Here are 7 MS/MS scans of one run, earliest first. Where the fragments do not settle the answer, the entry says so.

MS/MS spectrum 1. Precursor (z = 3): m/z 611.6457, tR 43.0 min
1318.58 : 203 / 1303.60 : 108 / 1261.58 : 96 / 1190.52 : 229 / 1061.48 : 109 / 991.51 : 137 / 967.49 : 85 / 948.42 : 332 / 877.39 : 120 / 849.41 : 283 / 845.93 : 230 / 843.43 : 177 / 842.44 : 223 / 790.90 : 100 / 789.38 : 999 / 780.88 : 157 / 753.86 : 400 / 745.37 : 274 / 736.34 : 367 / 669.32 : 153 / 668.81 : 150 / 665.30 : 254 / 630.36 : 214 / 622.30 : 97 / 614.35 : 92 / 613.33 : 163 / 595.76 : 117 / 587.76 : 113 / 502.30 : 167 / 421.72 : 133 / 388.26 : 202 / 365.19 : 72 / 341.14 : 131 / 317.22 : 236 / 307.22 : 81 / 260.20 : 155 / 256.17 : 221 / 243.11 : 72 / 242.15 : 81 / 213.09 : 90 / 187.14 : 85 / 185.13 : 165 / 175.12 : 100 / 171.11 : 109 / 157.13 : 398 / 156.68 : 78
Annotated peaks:
int. AI-28	157.13
int. GL	171.11
int. AI	185.13
int. PD	213.09
int. QN	243.11
b3	256.17
y2	260.20
y3	317.22
int. ENP	341.14
int. GLH[Carbamidomethyl]	365.19
y4	388.26
y8(2+)	421.72
y5	502.30
y6-17	613.33
y6	630.36
y12(2+)	668.81
y12(2+) M+1	669.32
y7	745.37
y14(2+)	753.86
y15-17(2+)	780.88
y15(2+)	789.38
y8	842.44
y16(2+)	845.93
b10	991.51
Call: AAIAGLH[Carbamidomethyl]GENPDQNAGIK - medium, 65% / AAIAGLHGE[Carbamidomethyl]NPDQNAGIK - very low, 10%
The fragments leave the site open.

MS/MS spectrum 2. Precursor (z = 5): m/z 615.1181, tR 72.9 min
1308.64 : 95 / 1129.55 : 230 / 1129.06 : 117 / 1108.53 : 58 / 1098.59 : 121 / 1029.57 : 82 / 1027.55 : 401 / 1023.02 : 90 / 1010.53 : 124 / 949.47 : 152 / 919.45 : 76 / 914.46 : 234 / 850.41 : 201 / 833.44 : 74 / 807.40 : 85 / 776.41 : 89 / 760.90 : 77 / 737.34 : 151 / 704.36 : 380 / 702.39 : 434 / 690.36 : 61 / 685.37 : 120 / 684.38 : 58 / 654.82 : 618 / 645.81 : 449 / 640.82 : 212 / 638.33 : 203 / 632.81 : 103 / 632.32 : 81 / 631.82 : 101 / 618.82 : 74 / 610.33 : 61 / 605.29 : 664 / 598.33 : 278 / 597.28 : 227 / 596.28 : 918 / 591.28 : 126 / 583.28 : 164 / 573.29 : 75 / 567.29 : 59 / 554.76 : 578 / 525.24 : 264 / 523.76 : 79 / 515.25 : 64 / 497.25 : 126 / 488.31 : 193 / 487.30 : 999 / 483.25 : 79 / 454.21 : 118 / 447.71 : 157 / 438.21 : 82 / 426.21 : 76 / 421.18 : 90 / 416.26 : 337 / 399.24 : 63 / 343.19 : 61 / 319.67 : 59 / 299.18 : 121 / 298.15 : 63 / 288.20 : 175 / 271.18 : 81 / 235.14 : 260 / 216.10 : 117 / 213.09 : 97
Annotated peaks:
int. PD	213.09
int. SQ	216.10
a2	235.14
y2-17	271.18
y2	288.20
y6-17(2+)	343.19
y3-17	399.24
y3	416.26
int. HS[Dehydrated]VD	421.18
b8(2+)	447.71
int. STQH	454.21
y4	487.30
b9(2+)	497.25
b10(2+)	554.76
b5-18	573.29
b5	591.28
b11-18(2+)	596.28
y5-17	598.33
b11(2+)	605.29
b12-18(2+)	645.81
b12(2+)	654.82
y6-18	684.38
y6-17	685.37
y6	702.39
b13(2+)	704.36
b14(2+)	760.90
y14(2+)	776.41
b7-18	807.40
y9-17	1010.53
b19(2+)	1023.02
y9	1027.55
y10	1098.59
b10	1108.53
b21(2+)	1129.06
b12	1308.64
Call: YVDGRPHS[Dehydrated]VDTVVLSTQHAPDISQAQIR - low, 40% / YVD[Dehydrated]GRPHSVDTVVLSTQHAPDISQAQIR - low, 40%
The fragments leave the site open.

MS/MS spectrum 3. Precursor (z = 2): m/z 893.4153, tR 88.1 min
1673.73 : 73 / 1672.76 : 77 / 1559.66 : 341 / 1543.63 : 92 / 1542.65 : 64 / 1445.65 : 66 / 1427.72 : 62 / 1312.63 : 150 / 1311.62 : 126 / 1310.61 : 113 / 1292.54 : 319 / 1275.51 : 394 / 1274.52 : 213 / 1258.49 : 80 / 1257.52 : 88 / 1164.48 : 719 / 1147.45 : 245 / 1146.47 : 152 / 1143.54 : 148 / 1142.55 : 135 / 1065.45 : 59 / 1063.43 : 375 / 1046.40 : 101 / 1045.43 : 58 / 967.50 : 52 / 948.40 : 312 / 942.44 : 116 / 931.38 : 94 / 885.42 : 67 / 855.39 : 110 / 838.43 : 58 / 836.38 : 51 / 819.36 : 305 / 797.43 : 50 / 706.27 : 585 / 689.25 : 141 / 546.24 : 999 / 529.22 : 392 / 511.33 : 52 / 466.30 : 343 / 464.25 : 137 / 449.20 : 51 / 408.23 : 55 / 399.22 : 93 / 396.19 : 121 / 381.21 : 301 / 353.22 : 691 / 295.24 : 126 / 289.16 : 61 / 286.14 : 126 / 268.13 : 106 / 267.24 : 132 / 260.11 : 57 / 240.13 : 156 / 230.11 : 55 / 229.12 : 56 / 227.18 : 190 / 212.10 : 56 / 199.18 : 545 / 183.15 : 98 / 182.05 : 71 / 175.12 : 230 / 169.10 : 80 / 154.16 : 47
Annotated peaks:
y1	175.12
a2	199.18
int. QT-18	212.10
b2	227.18
int. QT	230.11
int. LD[Dehydrated]G	268.13
y2	289.16
a4	353.22
b4	381.21
int. D[Dehydrated]GLQ	396.19
y3	449.20
y4-17	529.22
y4	546.24
y5-17	689.25
y5	706.27
y6	819.36
b8	838.43
y7-17	931.38
y7	948.40
y8-18	1045.43
y8-17	1046.40
y8	1063.43
y9-18	1146.47
y9-17	1147.45
y9	1164.48
y10-18	1274.52
y10-17	1275.51
y10	1292.54
y13-17	1542.65
y13	1559.66
y14	1672.76
Call: ILD[Dehydrated]GLQTDELC[Carbamidomethyl]PC[Carbamidomethyl]NR - fairly high, 85%
PTMs: dehydration on D3, carbamidomethylation on C11 and carbamidomethylation on C13 | Elemental formula: C73H120N22O26S2 | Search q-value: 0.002 | Source protein: Alkyl hydroperoxide reductase C (ahpC, Q1LLZ7) | Residues: 161-175 | Protein's organism: Cupriavidus metallidurans

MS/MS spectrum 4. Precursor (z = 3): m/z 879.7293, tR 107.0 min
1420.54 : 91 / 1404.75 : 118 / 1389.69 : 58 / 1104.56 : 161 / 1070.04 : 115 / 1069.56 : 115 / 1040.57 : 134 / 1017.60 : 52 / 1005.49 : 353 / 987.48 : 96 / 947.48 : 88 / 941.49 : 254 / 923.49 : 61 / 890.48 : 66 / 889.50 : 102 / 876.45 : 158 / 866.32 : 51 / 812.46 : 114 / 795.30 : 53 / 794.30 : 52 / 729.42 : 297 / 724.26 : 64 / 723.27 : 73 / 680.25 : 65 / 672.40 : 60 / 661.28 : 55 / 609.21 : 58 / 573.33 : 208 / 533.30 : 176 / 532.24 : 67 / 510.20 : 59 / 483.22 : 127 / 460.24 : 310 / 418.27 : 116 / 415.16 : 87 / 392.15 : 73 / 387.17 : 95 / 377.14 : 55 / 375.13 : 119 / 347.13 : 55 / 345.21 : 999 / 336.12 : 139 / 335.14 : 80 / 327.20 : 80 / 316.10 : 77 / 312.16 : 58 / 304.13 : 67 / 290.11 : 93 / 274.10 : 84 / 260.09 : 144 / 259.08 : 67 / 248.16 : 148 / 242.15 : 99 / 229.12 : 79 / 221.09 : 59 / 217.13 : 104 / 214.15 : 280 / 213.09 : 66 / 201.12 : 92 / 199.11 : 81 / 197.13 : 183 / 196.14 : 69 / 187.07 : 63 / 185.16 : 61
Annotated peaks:
int. N[Deamidated]A	187.07
int. PT	199.11
int. DL-28	201.12
int. DP	213.09
int. YG	221.09
int. DL	229.12
y2	248.16
int. SGE	274.10
int. M[Oxidation]GV	304.13
y3-18	327.20
b3	335.14
int. GYN[Deamidated]	336.12
y3	345.21
b4-17	375.13
b4	392.15
y4	460.24
y5	573.33
y6	672.40
b7-18	723.27
b7-17	724.26
y7	729.42
b8-18	794.30
b8-17	795.30
y8	876.45
y9-64	941.49
y9-18	987.48
y9	1005.49
y10-64	1040.57
y10	1104.56
y13	1389.69
b14	1420.54
Call: GNYGYN[Deamidated]AASGEYGDLVEM[Oxidation]GVLDPTK - low, 50% / GN[Deamidated]YGYNAASGEYGDLVEM[Oxidation]GVLDPTK - low, 40%
The fragments leave the site open.
Source protein: Chaperonin GroEL (groEL, Q1LQS4) | Residues: 474-498 | Protein's organism: Cupriavidus metallidurans

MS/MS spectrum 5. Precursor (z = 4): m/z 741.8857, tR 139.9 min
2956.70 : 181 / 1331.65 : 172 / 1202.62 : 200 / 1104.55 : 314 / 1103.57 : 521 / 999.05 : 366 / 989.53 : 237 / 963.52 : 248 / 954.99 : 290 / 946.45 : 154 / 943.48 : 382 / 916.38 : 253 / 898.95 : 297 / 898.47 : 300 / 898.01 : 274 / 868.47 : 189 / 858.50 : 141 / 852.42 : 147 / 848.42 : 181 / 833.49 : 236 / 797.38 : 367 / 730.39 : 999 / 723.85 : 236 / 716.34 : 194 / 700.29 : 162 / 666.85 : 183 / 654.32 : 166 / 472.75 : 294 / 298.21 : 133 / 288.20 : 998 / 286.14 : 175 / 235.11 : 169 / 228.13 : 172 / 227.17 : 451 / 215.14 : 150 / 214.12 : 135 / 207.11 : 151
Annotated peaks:
int. VN	214.12
int. LT	215.14
b2	227.17
y2	288.20
int. AIL	298.21
y12(2+)	723.85
y6	730.39
y13(2+)	797.38
y7	858.50
b9	943.48
y16(2+)	954.99
y8	989.53
y9	1103.57
y10	1202.62
Call: LIQSQSTNAILTTFN[Deamidated]EVNMKPVMDLR - medium, 80% / LIQSQSTNAILTTFNEVN[Deamidated]MKPVMDLR - very low, 5%
The fragments leave the site open.
Source protein: Dihydrolipoyllysine-residue succinyltransferase component of 2-oxoglutarate dehydrogenase complex (sucB, Q1LLP8) | Residues: 206-231 | Protein's organism: Cupriavidus metallidurans

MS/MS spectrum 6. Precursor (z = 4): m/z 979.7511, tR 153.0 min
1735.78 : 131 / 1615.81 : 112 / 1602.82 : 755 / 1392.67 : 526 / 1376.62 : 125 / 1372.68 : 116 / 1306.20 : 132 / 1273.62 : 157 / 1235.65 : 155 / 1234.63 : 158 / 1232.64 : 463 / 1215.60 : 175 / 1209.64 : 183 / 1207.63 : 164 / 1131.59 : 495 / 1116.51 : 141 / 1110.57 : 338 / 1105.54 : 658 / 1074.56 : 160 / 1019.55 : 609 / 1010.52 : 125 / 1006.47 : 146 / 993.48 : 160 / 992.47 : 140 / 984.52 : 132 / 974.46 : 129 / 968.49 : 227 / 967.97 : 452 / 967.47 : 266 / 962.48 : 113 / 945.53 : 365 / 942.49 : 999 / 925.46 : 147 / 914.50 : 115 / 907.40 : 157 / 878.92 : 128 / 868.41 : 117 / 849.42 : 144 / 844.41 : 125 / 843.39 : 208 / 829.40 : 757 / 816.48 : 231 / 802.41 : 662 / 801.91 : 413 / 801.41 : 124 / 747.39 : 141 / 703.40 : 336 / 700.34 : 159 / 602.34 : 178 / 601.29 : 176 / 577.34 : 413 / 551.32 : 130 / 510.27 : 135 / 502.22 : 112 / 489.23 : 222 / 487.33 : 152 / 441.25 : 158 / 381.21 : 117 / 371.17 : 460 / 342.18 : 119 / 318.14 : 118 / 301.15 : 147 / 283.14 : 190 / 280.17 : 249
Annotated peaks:
int. VGGQ	342.18
int. PIC[Carbamidomethyl]	371.17
b5	441.25
y4	487.33
int. LYPD	489.23
int. PDKPI	551.32
b6	601.29
y5	602.34
b7	700.34
y6	703.40
y14(2+)	801.91
y14(2+) M+1	802.41
y7	816.48
b8	829.40
b9-17	925.46
y8	945.53
b17(2+)	967.47
b17(2+) M+1	967.97
y9	1074.56
b10	1105.54
y10	1131.59
y11-17	1215.60
y11	1232.64
y12	1392.67
y14	1602.82
Call: VVGGQC[Carbamidomethyl]VELYPDKPIYDIPAVPIC[Carbamidomethyl]TGQ[Deamidated]ELTDNLLK - fairly high, 90%
PTMs: carbamidomethylation on C6, carbamidomethylation on C24 and deamidation on Q27 | Elemental formula: C175H279N41O56S2 | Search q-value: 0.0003 | Source protein: Ferredoxin--NADP reductase 2 (Rmet_2452, Q1LKJ7) | Residues: 60-94 | Protein's organism: Cupriavidus metallidurans

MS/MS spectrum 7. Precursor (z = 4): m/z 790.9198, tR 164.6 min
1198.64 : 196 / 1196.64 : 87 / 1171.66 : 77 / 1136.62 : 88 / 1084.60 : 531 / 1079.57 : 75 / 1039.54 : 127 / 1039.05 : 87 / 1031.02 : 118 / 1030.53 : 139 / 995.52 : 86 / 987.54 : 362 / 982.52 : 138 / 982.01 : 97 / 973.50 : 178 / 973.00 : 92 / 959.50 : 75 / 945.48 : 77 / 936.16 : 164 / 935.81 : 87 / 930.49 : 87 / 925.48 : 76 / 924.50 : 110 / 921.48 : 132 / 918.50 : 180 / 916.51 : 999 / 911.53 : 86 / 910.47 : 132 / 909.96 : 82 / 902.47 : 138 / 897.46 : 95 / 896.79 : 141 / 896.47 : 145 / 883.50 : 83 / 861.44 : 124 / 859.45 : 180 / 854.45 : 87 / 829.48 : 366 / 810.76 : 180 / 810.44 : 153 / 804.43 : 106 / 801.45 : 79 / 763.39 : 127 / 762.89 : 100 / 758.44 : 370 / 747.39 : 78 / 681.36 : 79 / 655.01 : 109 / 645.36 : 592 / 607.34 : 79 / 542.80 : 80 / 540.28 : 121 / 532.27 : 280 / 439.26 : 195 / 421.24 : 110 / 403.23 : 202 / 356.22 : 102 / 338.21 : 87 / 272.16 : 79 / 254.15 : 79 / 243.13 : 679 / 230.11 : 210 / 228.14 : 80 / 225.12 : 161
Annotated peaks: no ion series assigned
Call: unassigned

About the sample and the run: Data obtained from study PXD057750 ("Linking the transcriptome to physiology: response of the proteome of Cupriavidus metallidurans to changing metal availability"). Sample organism: Cupriavidus metallidurans CH34. Sample details: medium: Tris-buffered mineral salt medium with sodium gluconate. enzyme=trypsin. MS/MS on Orbitrap Exploris 480, fragmentation by HCD.